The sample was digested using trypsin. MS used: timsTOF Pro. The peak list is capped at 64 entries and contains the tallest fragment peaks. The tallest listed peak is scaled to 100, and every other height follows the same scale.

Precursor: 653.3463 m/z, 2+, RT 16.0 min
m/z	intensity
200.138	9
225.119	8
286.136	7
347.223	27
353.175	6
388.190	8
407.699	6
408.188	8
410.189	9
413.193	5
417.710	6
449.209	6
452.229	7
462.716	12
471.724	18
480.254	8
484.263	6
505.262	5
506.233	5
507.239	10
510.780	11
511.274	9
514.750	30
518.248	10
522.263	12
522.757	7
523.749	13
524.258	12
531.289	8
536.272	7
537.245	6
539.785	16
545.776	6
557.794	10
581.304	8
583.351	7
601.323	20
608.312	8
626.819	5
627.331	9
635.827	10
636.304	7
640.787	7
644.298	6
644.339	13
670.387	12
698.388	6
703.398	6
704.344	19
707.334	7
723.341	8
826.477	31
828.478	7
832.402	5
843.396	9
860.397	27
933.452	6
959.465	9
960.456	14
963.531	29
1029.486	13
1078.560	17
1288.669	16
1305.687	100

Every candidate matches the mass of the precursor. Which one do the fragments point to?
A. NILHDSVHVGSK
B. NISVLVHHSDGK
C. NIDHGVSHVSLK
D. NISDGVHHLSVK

Answer: C, NIDHGVSHVSLK. Matching the b and y ions to the spectrum gives 2 for A, 2 for B, 13 for C and 5 for D.

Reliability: 99%
Annotation:
347.22	y3+
583.35	y5+
670.39	y6+
826.48	y8+
963.53	y9+
1078.56	y10+
539.79	y10++
537.25	b5+
636.30	b6+
723.34	b7+
860.40	b8+
959.47	b9+
523.75	b10++
353.18	b7-H2O++
471.72	b9-NH3++
1029.49	b10-NH3+
514.75	b10-H2O++
200.14	a2+
608.31	a6+
832.40	a8+
644.34	parent-H2O++
1305.69	parent+